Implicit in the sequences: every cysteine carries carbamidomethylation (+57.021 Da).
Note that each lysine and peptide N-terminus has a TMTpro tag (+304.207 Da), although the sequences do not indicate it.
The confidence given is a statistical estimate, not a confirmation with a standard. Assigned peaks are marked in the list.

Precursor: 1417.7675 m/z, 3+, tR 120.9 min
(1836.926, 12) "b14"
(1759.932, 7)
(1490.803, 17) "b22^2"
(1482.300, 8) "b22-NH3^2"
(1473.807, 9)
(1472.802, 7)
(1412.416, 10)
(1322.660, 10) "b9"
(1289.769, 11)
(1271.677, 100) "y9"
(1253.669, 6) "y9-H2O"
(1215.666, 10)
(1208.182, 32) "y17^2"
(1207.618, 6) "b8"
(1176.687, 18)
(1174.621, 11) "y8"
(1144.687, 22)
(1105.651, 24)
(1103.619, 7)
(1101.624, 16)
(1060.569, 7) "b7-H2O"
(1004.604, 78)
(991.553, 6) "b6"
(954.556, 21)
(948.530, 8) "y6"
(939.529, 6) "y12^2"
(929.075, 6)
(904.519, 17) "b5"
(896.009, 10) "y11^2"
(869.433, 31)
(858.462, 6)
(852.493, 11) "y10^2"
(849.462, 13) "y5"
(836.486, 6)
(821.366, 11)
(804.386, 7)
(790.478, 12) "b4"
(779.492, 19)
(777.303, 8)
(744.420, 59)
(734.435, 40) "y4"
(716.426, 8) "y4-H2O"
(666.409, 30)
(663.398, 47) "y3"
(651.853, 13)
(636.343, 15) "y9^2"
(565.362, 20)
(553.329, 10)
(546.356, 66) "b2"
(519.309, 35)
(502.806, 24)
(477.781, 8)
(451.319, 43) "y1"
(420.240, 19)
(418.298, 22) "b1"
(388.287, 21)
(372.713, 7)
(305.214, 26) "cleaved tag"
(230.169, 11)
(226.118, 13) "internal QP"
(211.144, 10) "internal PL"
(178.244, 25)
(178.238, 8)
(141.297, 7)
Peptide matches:
1. LQPFNSSEDSTNLVPLVVESSKPPEVDAPDK 99%
Elemental formula: C170[13C]21H307N39[15N]6O62 | Precursor error: +0.6 ppm | Share of listed intensity explained: 48% | Backbone bonds with an ion: 18 of 30 | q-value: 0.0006 | Source protein: Soluble lamin-associated protein of 75 kDa (FAM169A, Q9Y6X4) | Location: 458-488 | Precursor neutral mass: 4250.281 Da | Order not fixed by the main ion series: P3-F4, S7-E8, S10-V14, P15-E19, P24-E25, P29-D30

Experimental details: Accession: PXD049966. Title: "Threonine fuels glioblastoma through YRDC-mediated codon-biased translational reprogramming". In terms of species, the sample is from Homo sapiens. Experimental condition: strain: GSC456; material: glioblastoma stem cells; health: glioblastoma; fraction: 04. Cleaved with trypsin. Which instrument and fragmentation? Orbitrap Fusion Lumos and HCD.